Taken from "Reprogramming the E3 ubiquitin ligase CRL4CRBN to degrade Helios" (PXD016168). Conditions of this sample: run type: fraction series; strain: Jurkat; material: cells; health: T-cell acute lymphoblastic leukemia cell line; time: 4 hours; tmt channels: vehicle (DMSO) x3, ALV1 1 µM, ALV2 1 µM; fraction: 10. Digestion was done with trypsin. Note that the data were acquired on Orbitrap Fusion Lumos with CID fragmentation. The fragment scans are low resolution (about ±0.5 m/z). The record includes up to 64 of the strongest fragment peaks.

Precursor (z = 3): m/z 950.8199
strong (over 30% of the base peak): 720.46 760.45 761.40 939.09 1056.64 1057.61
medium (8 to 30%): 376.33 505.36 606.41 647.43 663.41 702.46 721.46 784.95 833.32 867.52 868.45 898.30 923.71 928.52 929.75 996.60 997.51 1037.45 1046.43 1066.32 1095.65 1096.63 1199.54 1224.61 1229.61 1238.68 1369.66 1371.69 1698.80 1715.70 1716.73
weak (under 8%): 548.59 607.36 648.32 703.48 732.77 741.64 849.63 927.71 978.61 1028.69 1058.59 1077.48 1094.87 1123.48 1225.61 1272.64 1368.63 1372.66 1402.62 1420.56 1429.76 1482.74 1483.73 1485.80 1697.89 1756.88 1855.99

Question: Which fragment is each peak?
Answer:
y1 +K(+229.16) 376.33
y2 +E 505.36
y3 +T 606.41
y4 +G 663.41
y5 +G 720.46
y6 +M(+15.99) 867.52
y7 +E 996.60
y8 +V 1095.65
y10 +C(+57.02)I 1368.63
y11²⁺ +L 741.64
y12²⁺ +S 784.95
y13 +E 1697.89
y14²⁺ +P 898.30
y17²⁺ +PAQ 1046.43
b4 647.43
b5 +L 760.45
b7 +PA 928.52
b8 +Q 1056.64
b11 +PES 1369.66
b12 +L 1482.74
b17²⁺ 1066.32
b18²⁺ +G 1094.87
y5-H2O 702.46
y7-H2O 978.61
a8 1028.69
y3+i 607.36
b4+i 648.32
y5+i 721.46
b5+i 761.40
y6+i 868.45
b8+i 1057.61
y8+i 1096.63
b12+i 1483.73

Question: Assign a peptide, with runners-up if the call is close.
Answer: {"(+229.16)-SMQALPAQPESLC(+57.02)IVEM(+15.99)GGTEK(+229.16)": "99%"}

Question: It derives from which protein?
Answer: Splicing factor 3B subunit 3 (SF3B3, Q15393), residues 629 to 650.

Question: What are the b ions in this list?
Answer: b4, b5, b7, b8, b11, b12, b17 and b18.

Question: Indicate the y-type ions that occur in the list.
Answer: y1, y2, y3, y4, y5, y6, y7, y8, y10, y11, y12, y13, y14 and y17.